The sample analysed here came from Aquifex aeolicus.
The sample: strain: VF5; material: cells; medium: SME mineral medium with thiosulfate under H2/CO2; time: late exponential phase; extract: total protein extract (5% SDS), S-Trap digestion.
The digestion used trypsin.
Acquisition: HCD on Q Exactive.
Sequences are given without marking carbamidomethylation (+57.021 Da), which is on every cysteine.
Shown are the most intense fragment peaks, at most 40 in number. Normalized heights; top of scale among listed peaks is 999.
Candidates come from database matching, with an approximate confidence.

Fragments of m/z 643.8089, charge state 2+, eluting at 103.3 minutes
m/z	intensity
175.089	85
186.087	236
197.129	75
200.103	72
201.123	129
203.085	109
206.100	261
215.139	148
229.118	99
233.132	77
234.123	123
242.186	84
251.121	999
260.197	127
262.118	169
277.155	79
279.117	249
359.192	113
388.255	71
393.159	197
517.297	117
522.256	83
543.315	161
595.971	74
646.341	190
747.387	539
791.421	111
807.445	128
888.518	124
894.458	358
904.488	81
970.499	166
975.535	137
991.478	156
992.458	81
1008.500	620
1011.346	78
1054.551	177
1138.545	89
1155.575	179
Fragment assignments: 260.20 (y2 +IK), 388.26 (y3 +Q), 517.30 (y4 +E), 646.34 (y5 +E), 747.39 (y6 +T), 894.46 (y7 +F), 1008.50 (y8 +N), 1155.58 (y9 +F), 279.12 (b2 +MF), 393.16 (b3 +N), 242.19 (y2-H2O), 991.48 (y8-NH3), 1138.55 (y9-NH3), 251.12 (a2), 234.12 (int FN-CO), 262.12 (int FN)
Putative IDs:
  MFNFTEEQIK, 99%
PTMs: none
Chemical formula: C58H87N13O18S
Theoretical neutral mass: 1285.6013 Da
Cleavages seen: 8 of 9
Organism: Aquifex aeolicus
Order not shown by the fragments: I9-K10